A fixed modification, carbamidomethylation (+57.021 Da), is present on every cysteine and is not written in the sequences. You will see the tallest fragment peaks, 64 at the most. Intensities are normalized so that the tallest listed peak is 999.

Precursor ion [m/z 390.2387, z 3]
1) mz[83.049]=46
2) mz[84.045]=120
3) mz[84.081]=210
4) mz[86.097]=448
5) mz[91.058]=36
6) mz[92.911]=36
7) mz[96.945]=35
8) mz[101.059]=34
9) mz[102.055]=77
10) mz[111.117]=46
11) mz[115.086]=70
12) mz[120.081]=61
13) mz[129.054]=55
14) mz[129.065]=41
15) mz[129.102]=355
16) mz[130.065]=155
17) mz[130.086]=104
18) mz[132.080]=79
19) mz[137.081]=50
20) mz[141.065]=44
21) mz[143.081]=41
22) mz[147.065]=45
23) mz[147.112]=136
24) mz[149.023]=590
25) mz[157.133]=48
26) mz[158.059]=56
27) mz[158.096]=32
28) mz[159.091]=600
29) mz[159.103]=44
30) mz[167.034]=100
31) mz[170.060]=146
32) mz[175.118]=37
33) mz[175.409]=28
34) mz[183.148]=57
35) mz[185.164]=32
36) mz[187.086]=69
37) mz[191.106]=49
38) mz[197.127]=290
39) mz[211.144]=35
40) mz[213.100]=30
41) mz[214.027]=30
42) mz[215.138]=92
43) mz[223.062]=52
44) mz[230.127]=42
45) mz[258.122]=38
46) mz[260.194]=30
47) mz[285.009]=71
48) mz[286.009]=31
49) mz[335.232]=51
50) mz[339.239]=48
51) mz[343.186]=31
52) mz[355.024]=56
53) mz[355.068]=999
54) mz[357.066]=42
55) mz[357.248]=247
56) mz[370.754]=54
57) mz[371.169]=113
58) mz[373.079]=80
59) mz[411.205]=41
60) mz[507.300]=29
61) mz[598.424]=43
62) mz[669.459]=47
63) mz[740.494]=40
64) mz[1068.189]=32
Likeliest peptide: ELWAALKPLK
ID confidence: 99%
Alternative assignments: n/a
Formula: C57H93N13O13
Bonds covered: 6 of 9
Protein: Radical SAM (Modular protein) (NITMOv2_0404, A0A0K2G7C9)
Location: 277-286
Neutral mass: 1167.694 Da
Stretches of unproven order: E1-W3, L6-K7
Annotated peaks: 84.045: Imm-E-H2O | 84.081: Imm-K-NH3 | 86.097: Imm-L/I | 102.055: a1 | 129.102: y1-H2O | 130.086: y1-NH3 | 147.112: y1 | 159.091: Imm-W | 215.138: a2 | 260.194: y2 | 335.232: y6^2 | 339.239: y3-H2O | 357.248: y3 | 370.754: y7^2 | 411.205: b3-H2O | 598.424: y5 | 669.459: y6 | 740.494: y7

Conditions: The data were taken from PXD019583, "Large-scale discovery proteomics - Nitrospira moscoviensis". Sample source (organism): Nitrospira moscoviensis. Recorded for this sample: run type: fraction series; strain: M-1; genome: NZ_CP011801.1; material: cells; medium: NOB mineral salts medium with nitrite; setting: membrane bioreactor, steady state; extract: soluble protein fraction, high pH reversed-phase fractionated; fraction: high pH fraction 6. The proteins underwent trypsin digestion. Spectra from Q Exactive.